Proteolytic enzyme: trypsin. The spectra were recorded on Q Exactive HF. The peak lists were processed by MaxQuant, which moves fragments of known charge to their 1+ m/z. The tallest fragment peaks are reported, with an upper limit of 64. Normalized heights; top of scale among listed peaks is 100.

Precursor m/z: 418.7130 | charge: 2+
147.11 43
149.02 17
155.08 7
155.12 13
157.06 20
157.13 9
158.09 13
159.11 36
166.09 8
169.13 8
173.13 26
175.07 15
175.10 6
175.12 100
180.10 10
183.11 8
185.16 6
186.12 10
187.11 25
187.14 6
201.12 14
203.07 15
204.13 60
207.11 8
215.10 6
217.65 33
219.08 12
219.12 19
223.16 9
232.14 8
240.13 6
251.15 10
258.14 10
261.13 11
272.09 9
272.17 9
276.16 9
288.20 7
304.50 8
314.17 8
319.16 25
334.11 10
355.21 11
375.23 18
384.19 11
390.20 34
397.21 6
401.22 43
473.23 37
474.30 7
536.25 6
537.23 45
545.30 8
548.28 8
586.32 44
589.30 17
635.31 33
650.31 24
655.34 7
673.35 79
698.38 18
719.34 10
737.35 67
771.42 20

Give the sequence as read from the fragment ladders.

The precursor sits at m/z 418.7130 with charge 2+, so the neutral mass is 835.411 Da.

y series read C-terminus first; origin at water plus a proton (19.018):
y1 147.11: +128.09 = K
y2 204.13: +57.02 = G
y3 319.16: +115.03 = D
y4 390.20: +71.04 = A
y5 537.23: +147.03 = M(+15.99)
y6 650.31: +113.08 = L/I
y7 737.35: +87.04 = S
Remaining mass between the last y ion and MH+: 99.07 = V

Peptide matched to the spectrum: VSLM[Oxidation]ADGK, computed mass 835.411 Da. The masses do not tell L from I, so that choice is not read from the ladders.

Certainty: very high
Peak annotations: 673.35 = y7-CH4SO; 737.35 = y7; 204.13 = y2; 537.23 = y5; 586.32 = y6-CH4SO; 147.11 = y1; 473.23 = y5-CH4SO; 159.11 = a2; 390.20 = y4; 187.11 = b2; 319.16 = y3; 650.31 = y6; 186.12 = y2-H2O; 719.34 = y7-H2O; 334.11 = internal M[Oxidation]AD